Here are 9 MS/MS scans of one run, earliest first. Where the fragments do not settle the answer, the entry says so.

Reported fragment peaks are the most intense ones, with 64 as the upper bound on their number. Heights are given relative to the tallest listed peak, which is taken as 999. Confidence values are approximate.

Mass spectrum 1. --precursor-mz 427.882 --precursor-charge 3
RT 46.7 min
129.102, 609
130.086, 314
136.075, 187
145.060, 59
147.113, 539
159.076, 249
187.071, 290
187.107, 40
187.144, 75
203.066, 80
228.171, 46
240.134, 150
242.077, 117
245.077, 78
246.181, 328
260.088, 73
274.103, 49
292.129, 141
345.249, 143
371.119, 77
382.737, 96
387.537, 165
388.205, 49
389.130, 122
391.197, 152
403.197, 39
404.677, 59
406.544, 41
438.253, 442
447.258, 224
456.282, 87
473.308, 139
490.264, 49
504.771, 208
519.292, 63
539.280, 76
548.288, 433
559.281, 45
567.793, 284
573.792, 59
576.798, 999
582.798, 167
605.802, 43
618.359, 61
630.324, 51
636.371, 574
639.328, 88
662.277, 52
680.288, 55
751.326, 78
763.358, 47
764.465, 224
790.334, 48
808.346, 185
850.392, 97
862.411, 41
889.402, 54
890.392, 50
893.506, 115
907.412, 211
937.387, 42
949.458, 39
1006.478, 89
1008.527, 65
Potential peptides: not identified

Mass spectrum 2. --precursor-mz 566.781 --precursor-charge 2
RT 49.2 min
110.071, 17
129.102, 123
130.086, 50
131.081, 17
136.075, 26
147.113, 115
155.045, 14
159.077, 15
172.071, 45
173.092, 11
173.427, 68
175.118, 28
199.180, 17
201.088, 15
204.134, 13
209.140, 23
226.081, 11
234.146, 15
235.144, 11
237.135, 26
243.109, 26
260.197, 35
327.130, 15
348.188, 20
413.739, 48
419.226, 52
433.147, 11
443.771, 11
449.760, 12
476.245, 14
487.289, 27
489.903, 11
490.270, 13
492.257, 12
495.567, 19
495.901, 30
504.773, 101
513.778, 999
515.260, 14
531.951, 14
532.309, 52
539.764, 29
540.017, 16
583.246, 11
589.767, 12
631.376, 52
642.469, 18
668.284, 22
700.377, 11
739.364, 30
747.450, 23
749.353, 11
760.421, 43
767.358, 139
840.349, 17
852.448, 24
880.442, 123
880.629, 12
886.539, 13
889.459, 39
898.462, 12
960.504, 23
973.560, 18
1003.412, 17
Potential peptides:
  GNAEEVIANSK selected as M+1 (0.90)
PTMs: none
Share of listed intensity explained: 28%
Bonds covered: 9 of 10
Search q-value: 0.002
Ions assigned: 129.102 [y(1)-H2O], 130.086 [y(1)-NH3], 147.113 [y(1)], 155.045 [b(2)-NH3], 172.071 [b(2)], 226.081 [b(3)-NH3], 234.146 [y(2)], 243.109 [b(3)], 348.188 [y(3)], 419.226 [y(4)], 532.309 [y(5)], 631.376 [y(6)], 760.421 [y(7)], 767.358 [b(8)-NH3], 889.459 [y(8)], 960.504 [y(9)]

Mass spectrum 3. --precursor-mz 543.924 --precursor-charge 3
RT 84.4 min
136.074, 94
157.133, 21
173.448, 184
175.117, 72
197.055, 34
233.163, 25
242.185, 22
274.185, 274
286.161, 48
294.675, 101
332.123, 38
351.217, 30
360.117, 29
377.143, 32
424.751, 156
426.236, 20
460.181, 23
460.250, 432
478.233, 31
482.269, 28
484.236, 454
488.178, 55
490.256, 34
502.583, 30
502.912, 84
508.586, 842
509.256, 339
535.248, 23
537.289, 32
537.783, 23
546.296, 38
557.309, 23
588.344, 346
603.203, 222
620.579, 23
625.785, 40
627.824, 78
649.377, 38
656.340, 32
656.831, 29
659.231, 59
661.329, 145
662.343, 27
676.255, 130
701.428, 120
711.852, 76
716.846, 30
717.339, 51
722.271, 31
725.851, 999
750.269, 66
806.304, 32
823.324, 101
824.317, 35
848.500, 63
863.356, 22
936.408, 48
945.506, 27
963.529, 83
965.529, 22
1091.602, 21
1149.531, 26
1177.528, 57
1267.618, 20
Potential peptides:
  MDN(+0.98)YQEFLKGEVR (0.75)
  MDNYQ(+0.98)EFLKGEVR (0.15)
Ions assigned for the first candidate: 136.074 [imm(Y)], 175.117 [y(1)], 274.185 [y(2)], 286.161 [y(5)-NH3++], 294.675 [y(5)++], 351.217 [y(6)++], 424.751 [y(7)++], 460.250 [y(4)], 588.344 [y(5)], 701.428 [y(6)], 848.500 [y(7)]

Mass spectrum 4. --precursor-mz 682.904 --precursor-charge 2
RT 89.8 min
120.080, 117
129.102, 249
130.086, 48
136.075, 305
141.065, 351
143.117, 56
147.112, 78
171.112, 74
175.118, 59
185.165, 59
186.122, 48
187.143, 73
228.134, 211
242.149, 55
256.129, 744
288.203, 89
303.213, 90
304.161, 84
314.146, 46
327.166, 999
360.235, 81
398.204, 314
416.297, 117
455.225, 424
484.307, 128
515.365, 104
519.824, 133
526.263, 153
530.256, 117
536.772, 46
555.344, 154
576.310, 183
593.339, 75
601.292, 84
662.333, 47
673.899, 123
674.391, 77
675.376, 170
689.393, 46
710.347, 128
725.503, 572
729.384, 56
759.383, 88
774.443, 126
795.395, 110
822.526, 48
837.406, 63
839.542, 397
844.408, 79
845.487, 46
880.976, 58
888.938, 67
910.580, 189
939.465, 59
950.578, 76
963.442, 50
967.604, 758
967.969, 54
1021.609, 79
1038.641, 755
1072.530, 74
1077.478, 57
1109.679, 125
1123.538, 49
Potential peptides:
  (+27.99)-NLAAGANPIVLRK (0.90)
PTMs: formylation on the N-terminus
Share of listed intensity explained: 68%
Bonds covered: 10 of 12
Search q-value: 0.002
Ions assigned: 129.102 [y(1)-H2O], 130.086 [y(1)-NH3], 147.112 [y(1)], 228.134 [a(2)], 256.129 [b(2)], 303.213 [y(2)], 314.146 [int(AGAN)], 327.166 [b(3)], 398.204 [b(4)], 416.297 [y(3)], 455.225 [b(5)], 484.307 [y(9)++], 515.365 [y(4)], 519.824 [y(10)++], 526.263 [b(6)], 555.344 [y(11)++], 673.899 [prec-H2O++], 674.391 [prec-NH3++], 725.503 [y(6)], 822.526 [y(7)-NH3], 839.542 [y(7)], 910.580 [y(8)], 950.578 [y(9)-NH3], 967.604 [y(9)], 1021.609 [y(10)-NH3], 1038.641 [y(10)], 1109.679 [y(11)]

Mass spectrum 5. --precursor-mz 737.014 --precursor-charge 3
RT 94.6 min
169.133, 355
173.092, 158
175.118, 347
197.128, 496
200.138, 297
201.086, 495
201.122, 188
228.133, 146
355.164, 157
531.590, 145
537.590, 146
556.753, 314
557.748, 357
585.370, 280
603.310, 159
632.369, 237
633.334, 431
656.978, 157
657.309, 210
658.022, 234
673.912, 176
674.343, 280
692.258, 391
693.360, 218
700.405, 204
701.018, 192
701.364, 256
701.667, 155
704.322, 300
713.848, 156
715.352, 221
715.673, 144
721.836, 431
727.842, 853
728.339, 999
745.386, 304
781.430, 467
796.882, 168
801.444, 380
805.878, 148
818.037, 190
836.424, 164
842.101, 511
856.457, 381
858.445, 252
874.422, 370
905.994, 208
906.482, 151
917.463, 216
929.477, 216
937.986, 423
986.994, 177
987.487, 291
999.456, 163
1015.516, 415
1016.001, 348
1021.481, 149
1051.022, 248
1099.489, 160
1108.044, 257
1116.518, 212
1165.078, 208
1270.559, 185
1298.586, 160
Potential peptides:
  ARYELPGAEEAM(+15.99)EAAENAAAK selected as M+1 (0.90)
PTMs: oxidation on M12
Share of listed intensity explained: 18%
Bonds covered: 8 of 20
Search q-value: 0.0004
Ions assigned: 200.138 [y(2)-H2O], 201.122 [y(2)-NH3], 603.310 [y(6)], 633.334 [b(5)], 657.309 [y(7)-NH3], 674.343 [y(7)], 745.386 [y(8)], 858.445 [b(8)], 874.422 [y(9)], 987.487 [b(9)], 1099.489 [b(10)-NH3], 1116.518 [b(10)]

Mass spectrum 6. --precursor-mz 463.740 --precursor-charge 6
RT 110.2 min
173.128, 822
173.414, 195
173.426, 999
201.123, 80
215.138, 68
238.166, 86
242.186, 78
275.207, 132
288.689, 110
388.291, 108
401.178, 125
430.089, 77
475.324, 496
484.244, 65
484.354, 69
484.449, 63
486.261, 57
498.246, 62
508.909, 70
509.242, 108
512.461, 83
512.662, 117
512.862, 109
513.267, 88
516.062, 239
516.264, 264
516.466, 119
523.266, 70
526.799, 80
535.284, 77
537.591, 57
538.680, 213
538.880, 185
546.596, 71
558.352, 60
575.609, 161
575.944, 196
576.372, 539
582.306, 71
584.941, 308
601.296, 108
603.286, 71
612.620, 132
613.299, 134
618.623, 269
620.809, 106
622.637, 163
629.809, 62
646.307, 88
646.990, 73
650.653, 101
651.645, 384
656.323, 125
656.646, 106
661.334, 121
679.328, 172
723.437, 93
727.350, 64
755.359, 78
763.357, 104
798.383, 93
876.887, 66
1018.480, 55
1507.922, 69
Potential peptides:
  SIREDFLHQNAFHEIDTFTSLKK selected as M+1 (0.99)
PTMs: none
Share of listed intensity explained: 42%
Bonds covered: 14 of 22
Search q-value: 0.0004
Ions assigned: 173.128 [a(2)], 201.123 [b(2)], 238.166 [y(4)++], 275.207 [y(2)], 288.689 [y(5)++], 388.291 [y(3)], 401.178 [int(RED)], 475.324 [y(4)], 486.261 [b(4)], 526.799 [y(9)++], 558.352 [y(5)-H2O], 575.609 [b(14)+++], 575.944 [b(14)+++ iso1], 576.372 [y(5)], 601.296 [b(5)], 613.299 [b(15)+++], 620.809 [b(10)++], 651.645 [b(16)+++], 656.323 [b(11)++], 723.437 [y(6)], 798.383 [b(13)++], 1018.480 [b(17)-H2O++]

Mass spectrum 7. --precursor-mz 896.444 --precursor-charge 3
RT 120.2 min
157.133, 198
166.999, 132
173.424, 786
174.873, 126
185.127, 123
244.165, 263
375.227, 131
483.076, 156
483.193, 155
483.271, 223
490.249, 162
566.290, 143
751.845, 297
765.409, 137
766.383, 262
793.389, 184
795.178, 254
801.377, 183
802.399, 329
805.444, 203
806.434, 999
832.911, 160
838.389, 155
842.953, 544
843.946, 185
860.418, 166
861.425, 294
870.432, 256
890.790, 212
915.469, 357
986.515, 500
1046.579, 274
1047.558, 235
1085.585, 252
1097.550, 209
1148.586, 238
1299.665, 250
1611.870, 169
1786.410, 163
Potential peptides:
  LAFRQM(+15.99)FGAEGYDVVAINDLTDPK selected as M+1 (0.90)
PTMs: oxidation on M6
Share of listed intensity explained: 29%
Bonds covered: 9 of 23
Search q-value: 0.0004
Ions assigned: 157.133 [a(2)], 185.127 [b(2)], 244.165 [y(2)], 751.845 [b(13)++], 801.377 [b(14)++], 802.399 [y(7)], 860.418 [y(16)++], 915.469 [y(8)], 986.515 [y(9)], 1085.585 [y(10)], 1299.665 [y(12)]

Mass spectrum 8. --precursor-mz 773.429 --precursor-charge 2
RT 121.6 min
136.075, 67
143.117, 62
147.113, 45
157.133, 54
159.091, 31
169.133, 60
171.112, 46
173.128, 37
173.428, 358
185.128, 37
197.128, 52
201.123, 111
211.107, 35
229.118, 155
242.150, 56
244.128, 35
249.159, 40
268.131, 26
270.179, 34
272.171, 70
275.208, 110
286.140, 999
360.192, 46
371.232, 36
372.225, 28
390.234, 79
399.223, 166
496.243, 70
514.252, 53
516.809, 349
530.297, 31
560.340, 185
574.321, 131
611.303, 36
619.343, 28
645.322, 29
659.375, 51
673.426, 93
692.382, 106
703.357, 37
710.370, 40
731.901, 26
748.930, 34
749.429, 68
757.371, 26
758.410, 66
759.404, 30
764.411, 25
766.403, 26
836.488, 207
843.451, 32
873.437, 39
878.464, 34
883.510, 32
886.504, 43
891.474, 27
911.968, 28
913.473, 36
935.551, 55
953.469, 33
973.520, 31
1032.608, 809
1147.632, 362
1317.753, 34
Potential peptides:
  (+27.99)-SLGLDPVYLGIDKK (0.65)
  S(+27.99)LGLDPVYLGIDKK (0.25)
Positional isomers that this scan does not fully resolve.
Ions assigned for the first candidate: 136.075 [imm(Y)], 143.117 [int(LG-CO)], 147.113 [y(1)], 169.133 [int(PV-CO)], 171.112 [int(LG)], 197.128 [int(PV)], 201.123 [a(2)], 211.107 [b(2)-H2O], 229.118 [b(2)], 244.128 [int(DK)], 268.131 [b(3)-H2O], 275.208 [y(2)], 286.140 [b(3)], 360.192 [int(PVY)], 372.225 [y(3)-H2O], 390.234 [y(3)], 399.223 [b(4)], 496.243 [b(5)-H2O], 514.252 [b(5)], 516.809 [y(9)++], 530.297 [int(PVYLG)], 560.340 [y(5)], 574.321 [y(10)++], 611.303 [b(6)], 659.375 [y(12)++], 673.426 [y(6)], 710.370 [b(7)], 836.488 [y(7)], 873.437 [b(8)], 935.551 [y(8)], 1032.608 [y(9)], 1147.632 [y(10)], 1317.753 [y(12)]

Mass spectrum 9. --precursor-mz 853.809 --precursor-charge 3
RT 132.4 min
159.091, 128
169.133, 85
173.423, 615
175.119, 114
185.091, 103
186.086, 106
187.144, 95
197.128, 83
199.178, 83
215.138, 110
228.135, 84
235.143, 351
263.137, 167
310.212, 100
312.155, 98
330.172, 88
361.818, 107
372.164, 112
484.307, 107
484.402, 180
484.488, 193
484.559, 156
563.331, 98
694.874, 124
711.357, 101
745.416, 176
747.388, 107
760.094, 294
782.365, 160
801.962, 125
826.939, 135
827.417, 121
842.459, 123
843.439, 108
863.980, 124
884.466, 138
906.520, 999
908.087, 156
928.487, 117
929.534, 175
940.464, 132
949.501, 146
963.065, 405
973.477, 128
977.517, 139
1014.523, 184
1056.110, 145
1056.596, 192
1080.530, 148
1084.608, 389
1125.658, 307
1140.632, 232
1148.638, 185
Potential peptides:
  YVQGWLPIVAAAQLVYKRPEEK selected as M+1 (0.90)
PTMs: none
Share of listed intensity explained: 38%
Bonds covered: 7 of 21
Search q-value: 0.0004
Ions assigned: 159.091 [imm(W)], 235.143 [a(2)], 263.137 [b(2)], 310.212 [int(PIV)], 372.164 [int(QGW)], 747.388 [b(6)], 827.417 [b(7)-NH3], 906.520 [y(16)++], 949.501 [y(7)], 963.065 [y(17)++], 1056.110 [y(18)++], 1056.596 [b(9)], 1084.608 [y(19)++], 1148.638 [y(20)++]

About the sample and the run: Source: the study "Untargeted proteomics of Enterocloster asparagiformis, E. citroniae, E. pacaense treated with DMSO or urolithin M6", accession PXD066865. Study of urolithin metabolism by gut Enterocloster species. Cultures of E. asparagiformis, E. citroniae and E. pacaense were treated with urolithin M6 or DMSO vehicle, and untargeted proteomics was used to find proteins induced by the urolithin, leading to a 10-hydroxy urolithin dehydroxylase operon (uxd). Recorded for this sample: material: cell lysate; treatment: vehicle (DMSO); time: 4 h. The proteins were cleaved with trypsin. Tandem mass spectra were obtained on Orbitrap Fusion.